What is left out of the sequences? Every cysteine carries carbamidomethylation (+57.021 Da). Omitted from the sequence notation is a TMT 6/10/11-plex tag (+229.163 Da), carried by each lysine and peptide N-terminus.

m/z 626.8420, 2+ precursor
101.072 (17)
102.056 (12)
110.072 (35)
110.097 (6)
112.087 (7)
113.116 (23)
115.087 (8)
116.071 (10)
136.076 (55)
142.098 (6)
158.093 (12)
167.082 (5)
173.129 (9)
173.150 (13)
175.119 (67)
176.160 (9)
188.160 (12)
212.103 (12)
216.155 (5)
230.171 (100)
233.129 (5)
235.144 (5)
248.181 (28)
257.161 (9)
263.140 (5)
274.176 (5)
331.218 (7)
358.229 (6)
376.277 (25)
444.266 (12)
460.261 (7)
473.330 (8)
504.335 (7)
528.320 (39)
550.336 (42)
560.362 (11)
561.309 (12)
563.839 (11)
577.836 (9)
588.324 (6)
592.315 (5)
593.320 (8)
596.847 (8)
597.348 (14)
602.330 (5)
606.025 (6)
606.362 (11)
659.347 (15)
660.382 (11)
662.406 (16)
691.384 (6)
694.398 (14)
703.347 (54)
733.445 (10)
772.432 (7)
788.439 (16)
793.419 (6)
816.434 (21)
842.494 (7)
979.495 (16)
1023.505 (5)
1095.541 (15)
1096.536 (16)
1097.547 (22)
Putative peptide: TEQDLYVR, 99%
Mods: only the fixed ones; Chemical formula: C52[13C]4H90N13[15N]O18; Error: +2.6 ppm; Explained intensity: 46%; Bond coverage: 7 of 7; Measured neutral mass: 1251.669 Da; Residues the ladder does not order: none
Labelled peaks:
175.119,y1
550.336,y4
793.419,y6
331.218,b1
460.261,b2
588.324,b3
703.347,b4
816.434,b5
979.495,b6
158.093,y1-NH3
257.161,y2-NH3
788.439,a5
101.072,immonium Q
102.056,immonium E
112.087,immonium R-NH3
136.076,immonium Y
230.171,whole tag

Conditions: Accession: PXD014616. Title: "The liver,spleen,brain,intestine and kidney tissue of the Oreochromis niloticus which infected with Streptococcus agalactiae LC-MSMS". Species sampled: Oreochromis niloticus niloticus. Experimental condition: fraction: 5. Digestion of the proteins employed trypsin. Instrument: Q Exactive; fragmentation: HCD.